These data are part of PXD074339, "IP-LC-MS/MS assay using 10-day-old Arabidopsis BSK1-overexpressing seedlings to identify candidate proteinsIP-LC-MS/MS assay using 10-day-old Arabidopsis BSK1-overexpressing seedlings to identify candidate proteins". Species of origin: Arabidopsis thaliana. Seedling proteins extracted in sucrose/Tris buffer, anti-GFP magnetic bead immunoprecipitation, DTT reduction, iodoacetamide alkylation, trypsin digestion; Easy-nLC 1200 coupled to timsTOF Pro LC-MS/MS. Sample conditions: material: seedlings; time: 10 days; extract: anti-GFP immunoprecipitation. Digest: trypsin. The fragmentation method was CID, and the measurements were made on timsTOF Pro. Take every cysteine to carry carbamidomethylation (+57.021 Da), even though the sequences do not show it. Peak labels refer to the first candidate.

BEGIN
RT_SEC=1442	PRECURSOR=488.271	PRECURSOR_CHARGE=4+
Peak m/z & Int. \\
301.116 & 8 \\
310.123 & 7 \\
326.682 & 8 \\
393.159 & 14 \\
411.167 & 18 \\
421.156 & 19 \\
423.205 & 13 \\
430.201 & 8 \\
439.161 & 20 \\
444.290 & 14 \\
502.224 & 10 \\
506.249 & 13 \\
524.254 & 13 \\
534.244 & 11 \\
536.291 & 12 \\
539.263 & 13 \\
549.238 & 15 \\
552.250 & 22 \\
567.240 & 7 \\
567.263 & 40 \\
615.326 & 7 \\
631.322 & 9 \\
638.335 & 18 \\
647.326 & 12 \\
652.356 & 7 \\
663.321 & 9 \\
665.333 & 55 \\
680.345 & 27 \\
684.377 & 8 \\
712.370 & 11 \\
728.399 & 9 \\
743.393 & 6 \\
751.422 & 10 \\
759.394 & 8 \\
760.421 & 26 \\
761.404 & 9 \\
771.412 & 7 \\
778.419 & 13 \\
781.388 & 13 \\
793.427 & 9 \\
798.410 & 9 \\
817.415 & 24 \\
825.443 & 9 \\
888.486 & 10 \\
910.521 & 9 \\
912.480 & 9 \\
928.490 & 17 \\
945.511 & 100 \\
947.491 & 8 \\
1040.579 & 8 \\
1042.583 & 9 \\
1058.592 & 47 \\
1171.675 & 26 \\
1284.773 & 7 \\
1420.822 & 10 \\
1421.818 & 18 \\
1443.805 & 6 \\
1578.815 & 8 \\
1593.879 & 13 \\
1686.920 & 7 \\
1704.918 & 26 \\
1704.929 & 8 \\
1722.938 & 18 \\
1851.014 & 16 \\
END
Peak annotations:
internal GDHI: 423.205
internal KEGD: 430.201
internal EGDH: 439.161
y4: 444.290
internal GQCR: 502.224
y6-NH3: 743.393
y6: 760.421
b7-H2O: 761.404
b14-H2O²⁺: 793.427
y7: 888.486
y8-NH3: 928.490
y8: 945.511
y9-H2O: 1040.579
y9: 1058.592
y10: 1171.675
y11: 1284.773
y12: 1421.818
y14: 1593.879
y15-H2O: 1704.918
y15: 1722.938
y16: 1851.014
Candidate: VKEGDHIIIGQCRPLSK - tentative, 50%; VKEGDHLIIGQCRPLSK - tentative, 50%
Mass alone cannot separate the I and L versions.
Precursor neutral mass: 1949.055 Da